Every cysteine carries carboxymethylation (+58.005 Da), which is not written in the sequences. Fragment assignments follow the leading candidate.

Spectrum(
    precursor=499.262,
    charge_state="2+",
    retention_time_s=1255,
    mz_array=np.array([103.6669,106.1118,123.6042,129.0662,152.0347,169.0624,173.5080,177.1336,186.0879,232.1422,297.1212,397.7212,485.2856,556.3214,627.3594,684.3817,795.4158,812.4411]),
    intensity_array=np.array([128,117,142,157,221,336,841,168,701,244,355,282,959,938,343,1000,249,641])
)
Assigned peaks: 129.0662 (GA internal), 169.0624 (b2-NH3), 186.0879 (b2), 232.1422 (y2), 297.1212 (b3-NH3), 485.2856 (y5), 556.3214 (y6), 627.3594 (y7), 684.3817 (y8), 795.4158 (y9-NH3), 812.4411 (y9)
Rank 1: GQQGAAGPVGR
Chance of being right: 99%
PTMs: none; Molecular formula: C40H68N16O14; Calculated mass: 996.5101 Da; Precursor neutral mass: 996.509 Da

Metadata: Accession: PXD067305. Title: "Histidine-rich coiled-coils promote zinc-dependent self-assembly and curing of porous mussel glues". The sample material stems from Mytilus edulis. The enzyme used for digestion was trypsin. Recorded on Orbitrap Fusion.